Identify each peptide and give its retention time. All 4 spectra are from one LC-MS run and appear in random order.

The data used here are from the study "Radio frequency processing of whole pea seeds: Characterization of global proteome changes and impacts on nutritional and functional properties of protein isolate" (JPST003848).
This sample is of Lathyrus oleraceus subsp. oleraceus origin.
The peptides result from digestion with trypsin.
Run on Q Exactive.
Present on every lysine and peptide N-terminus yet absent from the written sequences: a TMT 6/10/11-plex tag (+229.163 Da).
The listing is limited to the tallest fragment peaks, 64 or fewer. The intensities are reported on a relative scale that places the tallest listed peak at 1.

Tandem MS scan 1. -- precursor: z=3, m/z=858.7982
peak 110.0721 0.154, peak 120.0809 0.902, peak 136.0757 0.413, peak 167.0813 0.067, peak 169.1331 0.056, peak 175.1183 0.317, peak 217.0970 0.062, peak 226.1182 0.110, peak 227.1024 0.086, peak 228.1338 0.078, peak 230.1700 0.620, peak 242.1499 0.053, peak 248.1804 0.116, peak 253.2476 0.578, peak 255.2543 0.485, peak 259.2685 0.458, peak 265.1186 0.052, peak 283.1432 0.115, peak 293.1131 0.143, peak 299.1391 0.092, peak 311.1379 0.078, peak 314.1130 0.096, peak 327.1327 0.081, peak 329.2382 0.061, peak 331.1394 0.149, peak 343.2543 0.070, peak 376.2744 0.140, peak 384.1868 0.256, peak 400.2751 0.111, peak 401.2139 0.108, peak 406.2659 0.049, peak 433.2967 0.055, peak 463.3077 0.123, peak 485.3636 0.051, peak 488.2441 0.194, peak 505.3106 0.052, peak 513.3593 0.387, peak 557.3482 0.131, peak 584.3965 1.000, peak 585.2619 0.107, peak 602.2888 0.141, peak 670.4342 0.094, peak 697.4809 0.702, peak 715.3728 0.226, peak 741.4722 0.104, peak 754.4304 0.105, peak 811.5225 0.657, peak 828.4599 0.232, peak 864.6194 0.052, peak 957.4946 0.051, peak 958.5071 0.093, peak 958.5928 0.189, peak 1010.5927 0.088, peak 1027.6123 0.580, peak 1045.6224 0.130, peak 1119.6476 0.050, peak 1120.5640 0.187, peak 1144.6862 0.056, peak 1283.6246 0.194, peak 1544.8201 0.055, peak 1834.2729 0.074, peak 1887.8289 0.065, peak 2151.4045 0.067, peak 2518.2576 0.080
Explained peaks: 175.1183 is y1, 401.2139 is y3, 488.2441 is y4, 602.2888 is y5, 715.3728 is y6, 828.4599 is y7, 957.4946 is y8, 1120.5640 is y9, 1283.6246 is y10, 343.2543 is b1, 400.2751 is b2, 513.3593 is b3, 584.3965 is b4, 697.4809 is b5, 811.5225 is b6, 958.5928 is b7, 1045.6224 is b8, 1144.6862 is b9, 384.1868 is y3-NH3, 585.2619 is y5-NH3, 1027.6123 is b8-H2O, 485.3636 is a3, 227.1024 is int(PE), 228.1338 is int(LN), 242.1499 is int(GLA), 265.1186 is int(YE-CO), 283.1432 is int(FY-CO), 293.1131 is int(YE), 299.1391 is int(YY-CO), 311.1379 is int(FY), 327.1327 is int(YY), 120.0809 is imm. F, 136.0757 is imm. Y, 230.1700 is cleaved tag
Assignment: LGLALNFSVFYYEILNSPER
Estimated confidence: 99%
Likely co-fragmented peptide: VLDLAIPVNKPGQLQSFLLSGTQNQPSLLSGFSK/5 at m/z 857.70, with 376.2744 is y1, 463.3077 is y2, 557.3482 is b3, 670.4342 is b4, 741.4722 is b5, 754.4304 is y5
RT: 104.5 min

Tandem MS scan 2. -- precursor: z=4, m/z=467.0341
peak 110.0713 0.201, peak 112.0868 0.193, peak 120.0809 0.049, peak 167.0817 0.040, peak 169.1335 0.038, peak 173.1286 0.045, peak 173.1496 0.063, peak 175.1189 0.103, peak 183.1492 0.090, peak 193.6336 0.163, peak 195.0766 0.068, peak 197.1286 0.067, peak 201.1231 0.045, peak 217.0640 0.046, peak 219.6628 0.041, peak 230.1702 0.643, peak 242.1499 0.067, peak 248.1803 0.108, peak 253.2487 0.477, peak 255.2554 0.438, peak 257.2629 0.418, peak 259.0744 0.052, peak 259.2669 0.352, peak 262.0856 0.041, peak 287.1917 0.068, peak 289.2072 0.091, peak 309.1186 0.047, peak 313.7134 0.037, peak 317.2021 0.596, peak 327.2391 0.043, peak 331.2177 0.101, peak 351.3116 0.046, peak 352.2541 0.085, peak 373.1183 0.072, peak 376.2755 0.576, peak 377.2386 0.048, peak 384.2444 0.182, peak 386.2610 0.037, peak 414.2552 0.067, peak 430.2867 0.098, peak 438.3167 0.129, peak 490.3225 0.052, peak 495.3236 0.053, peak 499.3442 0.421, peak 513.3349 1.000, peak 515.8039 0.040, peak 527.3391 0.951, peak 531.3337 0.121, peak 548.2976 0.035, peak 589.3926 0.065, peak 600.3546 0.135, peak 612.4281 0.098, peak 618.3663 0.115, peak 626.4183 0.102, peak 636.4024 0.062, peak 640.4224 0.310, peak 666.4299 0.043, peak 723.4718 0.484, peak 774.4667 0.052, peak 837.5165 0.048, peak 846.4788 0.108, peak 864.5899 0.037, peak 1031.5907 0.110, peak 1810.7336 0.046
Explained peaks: 376.2755 is y1, 513.3349 is y2, 626.4183 is y3, 313.7134 is y3(2+), 723.4718 is y4, 837.5165 is y5, 317.2021 is b1, 414.2552 is b2, 527.3391 is b3, 640.4224 is b4, 495.3236 is y2-H2O, 548.2976 is y7-NH3(2+), 289.2072 is a1, 386.2610 is a2, 499.3442 is a3, 612.4281 is a4, 242.1499 is int(LQ), 262.0856 is int(M[Oxidation]N), 110.0713 is imm. H, 230.1702 is cleaved tag
Assignment: SPLLLQM[Oxidation]NPIHK
Estimated confidence: 99%
RT: 53.5 min

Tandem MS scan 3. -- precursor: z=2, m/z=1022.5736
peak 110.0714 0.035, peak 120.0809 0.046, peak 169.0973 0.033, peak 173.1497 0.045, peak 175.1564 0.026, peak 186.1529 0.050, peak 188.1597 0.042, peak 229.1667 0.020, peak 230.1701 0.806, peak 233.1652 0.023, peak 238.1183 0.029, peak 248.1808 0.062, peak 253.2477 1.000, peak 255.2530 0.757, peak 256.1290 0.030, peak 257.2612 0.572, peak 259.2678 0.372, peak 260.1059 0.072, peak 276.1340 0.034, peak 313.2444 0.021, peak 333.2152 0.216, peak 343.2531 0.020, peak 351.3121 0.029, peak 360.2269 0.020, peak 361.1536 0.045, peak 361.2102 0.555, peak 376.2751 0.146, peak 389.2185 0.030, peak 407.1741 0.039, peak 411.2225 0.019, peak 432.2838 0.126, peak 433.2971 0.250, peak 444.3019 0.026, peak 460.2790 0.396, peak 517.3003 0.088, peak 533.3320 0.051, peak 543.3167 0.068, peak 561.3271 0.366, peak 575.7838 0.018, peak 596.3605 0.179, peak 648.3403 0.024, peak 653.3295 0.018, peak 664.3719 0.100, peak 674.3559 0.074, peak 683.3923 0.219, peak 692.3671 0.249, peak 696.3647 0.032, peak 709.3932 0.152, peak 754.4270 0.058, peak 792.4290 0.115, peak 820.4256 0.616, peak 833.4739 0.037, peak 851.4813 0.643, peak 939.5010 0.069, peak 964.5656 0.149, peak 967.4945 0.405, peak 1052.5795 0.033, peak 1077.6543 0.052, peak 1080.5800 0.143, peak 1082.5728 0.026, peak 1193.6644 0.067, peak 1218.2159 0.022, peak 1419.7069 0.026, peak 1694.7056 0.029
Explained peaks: 376.2751 is y1, 433.2971 is y2, 596.3605 is y3, 683.3923 is y4, 754.4270 is y5, 851.4813 is y6, 964.5656 is y7, 1077.6543 is y8, 361.2102 is b1, 460.2790 is b2, 561.3271 is b3, 692.3671 is b4, 820.4256 is b5, 967.4945 is b6, 1080.5800 is b7, 1193.6644 is b8, 833.4739 is y6-H2O, 543.3167 is b3-H2O, 674.3559 is b4-H2O, 333.2152 is a1, 432.2838 is a2, 533.3320 is a3, 664.3719 is a4, 792.4290 is a5, 939.5010 is a6, 1052.5795 is a7, 169.0973 is int(PA), 238.1183 is int(PAS-H2O), 256.1290 is int(PAS), 260.1059 is int(MQ), 276.1340 is int(QF), 361.1536 is int(TMQ), 389.2185 is int(QFI), 407.1741 is int(MQF), 120.0809 is imm. F, 230.1701 is cleaved tag
Assignment: MVTMQFILPASYGK
Estimated confidence: 99%
RT: 80.1 min

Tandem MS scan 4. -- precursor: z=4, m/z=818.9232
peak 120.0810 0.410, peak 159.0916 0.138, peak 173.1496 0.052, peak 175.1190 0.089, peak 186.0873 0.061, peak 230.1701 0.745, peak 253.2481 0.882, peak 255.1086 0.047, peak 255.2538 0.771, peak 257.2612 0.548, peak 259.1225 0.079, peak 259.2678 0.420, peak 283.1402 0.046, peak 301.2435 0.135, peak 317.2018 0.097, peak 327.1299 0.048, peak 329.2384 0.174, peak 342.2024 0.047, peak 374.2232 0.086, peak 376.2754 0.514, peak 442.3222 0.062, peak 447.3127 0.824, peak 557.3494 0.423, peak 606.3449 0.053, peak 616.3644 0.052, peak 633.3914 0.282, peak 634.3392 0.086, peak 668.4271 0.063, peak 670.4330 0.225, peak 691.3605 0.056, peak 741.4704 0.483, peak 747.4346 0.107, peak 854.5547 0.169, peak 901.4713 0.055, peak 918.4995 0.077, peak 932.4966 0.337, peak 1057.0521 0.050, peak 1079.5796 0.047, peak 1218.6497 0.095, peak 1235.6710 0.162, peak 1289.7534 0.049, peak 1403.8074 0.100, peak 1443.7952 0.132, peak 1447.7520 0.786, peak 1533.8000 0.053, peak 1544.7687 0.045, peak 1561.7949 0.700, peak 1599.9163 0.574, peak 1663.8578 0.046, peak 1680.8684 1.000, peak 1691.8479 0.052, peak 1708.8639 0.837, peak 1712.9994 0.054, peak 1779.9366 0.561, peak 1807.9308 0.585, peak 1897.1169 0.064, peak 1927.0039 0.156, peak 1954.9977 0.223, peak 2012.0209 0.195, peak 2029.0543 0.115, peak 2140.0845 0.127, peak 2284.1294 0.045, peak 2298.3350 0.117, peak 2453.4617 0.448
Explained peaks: 376.2754 is y1, 447.3127 is y2, 633.3914 is y3, 747.4346 is y4, 918.4995 is y6, 317.2018 is b1, 374.2232 is b2, 634.3392 is b4, 691.3605 is b5, 932.4966 is b7, 1079.5796 is b8, 1235.6710 is b9, 1447.7520 is b11, 1561.7949 is b12, 1708.8639 is b13, 1807.9308 is b14, 1954.9977 is b15, 2012.0209 is b16, 2140.0845 is b17, 2284.1294 is b19, 616.3644 is y3-NH3, 901.4713 is y6-NH3, 1218.6497 is b9-NH3, 1544.7687 is b12-NH3, 1691.8479 is b13-NH3, 606.3449 is a4, 1533.8000 is a12, 1680.8684 is a13, 1779.9366 is a14, 1927.0039 is a15, 186.0873 is int(GQ), 327.1299 is int(PDN), 120.0810 is imm. F, 159.0916 is imm. W, 230.1701 is cleaved tag
Assignment: SGPYGQIFRPDNFVFGQSGAGNNWAK
Estimated confidence: 99%
RT: 71.5 min